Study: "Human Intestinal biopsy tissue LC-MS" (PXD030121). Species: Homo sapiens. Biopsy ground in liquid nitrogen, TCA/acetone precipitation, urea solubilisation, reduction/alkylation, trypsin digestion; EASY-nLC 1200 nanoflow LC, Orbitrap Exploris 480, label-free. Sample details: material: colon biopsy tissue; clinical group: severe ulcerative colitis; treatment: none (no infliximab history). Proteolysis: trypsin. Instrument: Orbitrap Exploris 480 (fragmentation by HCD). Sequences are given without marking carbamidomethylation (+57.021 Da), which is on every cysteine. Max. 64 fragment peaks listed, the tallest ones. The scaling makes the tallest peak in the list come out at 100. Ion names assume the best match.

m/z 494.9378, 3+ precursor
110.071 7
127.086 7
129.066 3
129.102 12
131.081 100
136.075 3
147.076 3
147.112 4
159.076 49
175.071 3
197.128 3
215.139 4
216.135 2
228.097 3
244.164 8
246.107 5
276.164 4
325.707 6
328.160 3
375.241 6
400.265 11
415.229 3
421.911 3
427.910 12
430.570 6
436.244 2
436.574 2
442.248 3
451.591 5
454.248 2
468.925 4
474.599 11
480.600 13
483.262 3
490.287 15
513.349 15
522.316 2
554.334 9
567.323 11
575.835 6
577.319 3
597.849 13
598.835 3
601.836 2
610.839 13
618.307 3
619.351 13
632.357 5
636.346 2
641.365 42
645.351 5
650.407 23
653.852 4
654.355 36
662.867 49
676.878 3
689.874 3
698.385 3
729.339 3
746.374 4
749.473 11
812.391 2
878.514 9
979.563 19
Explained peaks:
- 147.112: y_1 +K
- 244.164: y_2 +P
- 400.265: y_3 +R
- 513.349: y_4 +I
- 650.407: y_5 +H
- 325.707: y_5++
- 749.473: y_6 +V
- 375.241: y_6++
- 878.514: y_7 +E
- 979.563: y_8 +T
- 490.287: y_8++
- 575.835: y_9++ +K(carb)
- 619.351: y_10++ +S
- 662.867: y_11++ +S
- 442.248: y_11+++
- 698.385: y_12++ +A
- 159.076: b_2 +SA
- 246.107: b_3 +S
- 129.102: y_1-H2O
- 567.323: y_9-NH3++
- 610.839: y_10-NH3++
- 654.355: y_11-NH3++
- 689.874: y_12-NH3++
- 228.097: b_3-H2O
- 131.081: a_2
- 147.076: int. SS-CO
- 175.071: int. SS
- 110.071: H immonium
Sequence: SASSK(carb)TEVHIRPK
Estimated confidence: highly likely, 90%
PTMs: carbamylation on K5; Chemical formula: C62H107N21O21; Theoretical neutral mass: 1481.7950 Da; Precursor mass error: -2.3 ppm; Bond coverage: 12 of 12; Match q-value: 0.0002; Protein: Cytosol aminopeptidase (LAP3, P28838); Species: Homo sapiens; Observed mass: 1481.792 Da; Residues whose order the peaks leave open: none